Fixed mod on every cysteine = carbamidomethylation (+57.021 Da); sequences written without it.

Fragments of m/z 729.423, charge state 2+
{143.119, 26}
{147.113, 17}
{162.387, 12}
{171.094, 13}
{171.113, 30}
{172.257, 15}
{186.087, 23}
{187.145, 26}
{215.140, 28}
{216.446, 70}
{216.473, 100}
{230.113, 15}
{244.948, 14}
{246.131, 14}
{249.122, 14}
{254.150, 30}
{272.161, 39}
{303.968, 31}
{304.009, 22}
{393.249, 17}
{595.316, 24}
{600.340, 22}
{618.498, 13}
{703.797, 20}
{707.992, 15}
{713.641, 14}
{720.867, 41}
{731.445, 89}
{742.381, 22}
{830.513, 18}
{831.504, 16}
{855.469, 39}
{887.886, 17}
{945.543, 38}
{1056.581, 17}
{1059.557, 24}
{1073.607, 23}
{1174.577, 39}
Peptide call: AVTLQDVPAVAVFK
Confidence in the match: firm, 99%
Alternative assignments: none found
Mods: none; Chemical formula: C68H112N16O19; Calculated monoisotopic mass: 1456.8290 Da; Share of listed intensity explained: 33%; Backbone bonds with an ion: 8 of 13; Species: Danio rerio; Neutral mass: 1456.831 Da
Fragment annotation: 147.113: y1, 393.249: y3, 731.445: y7, 830.513: y8, 945.543: y9, 1073.607: y10, 171.113: b2, 272.161: b3, 1056.581: y10-NH3, 254.150: b3-H2O, 143.119: a2

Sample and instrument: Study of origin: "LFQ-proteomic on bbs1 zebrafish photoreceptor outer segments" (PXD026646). The sample was obtained from Danio rerio. Sample details: material: photoreceptor outer segments (retina); genotype: bbs1 knockout; time: adult, 5 months; extract: sucrose gradient enriched outer segments. The protein sample was treated with trypsin for digestion. The fragmentation method was HCD, and the measurements were made on Q Exactive HF.